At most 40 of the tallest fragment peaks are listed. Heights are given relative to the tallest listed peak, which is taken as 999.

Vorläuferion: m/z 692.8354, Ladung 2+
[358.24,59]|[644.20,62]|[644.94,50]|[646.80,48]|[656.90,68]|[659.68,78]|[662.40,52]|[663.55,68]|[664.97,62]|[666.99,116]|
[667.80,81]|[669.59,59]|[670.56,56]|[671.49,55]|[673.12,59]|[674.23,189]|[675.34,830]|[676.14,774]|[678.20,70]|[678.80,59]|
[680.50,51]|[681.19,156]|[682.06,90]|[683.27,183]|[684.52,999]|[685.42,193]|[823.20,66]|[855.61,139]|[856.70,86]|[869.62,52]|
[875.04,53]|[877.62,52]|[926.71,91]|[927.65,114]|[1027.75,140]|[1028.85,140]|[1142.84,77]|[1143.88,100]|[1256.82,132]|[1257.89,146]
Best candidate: KNDTAYQNFQR - 99%
Formula: C59H89N19O20
Share of listed intensity explained: 12%
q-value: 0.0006
Fragment ions: y6 = 855.61; y7 = 926.71; y8 = 1027.75; y9 = 1142.84; y10 = 1256.82; b3 = 358.24; y6 13C = 856.70

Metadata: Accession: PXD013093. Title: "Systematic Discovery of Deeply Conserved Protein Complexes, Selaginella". Sample origin: Selaginella moellendorffii. Sample details: run type: fraction series; material: green tissue; extract: native protein extract, size exclusion chromatography; fraction: SEC fraction 23. Protease: trypsin. The spectra were recorded on Orbitrap Fusion Lumos. Low-resolution MS/MS; allow 0.5 m/z on fragment masses.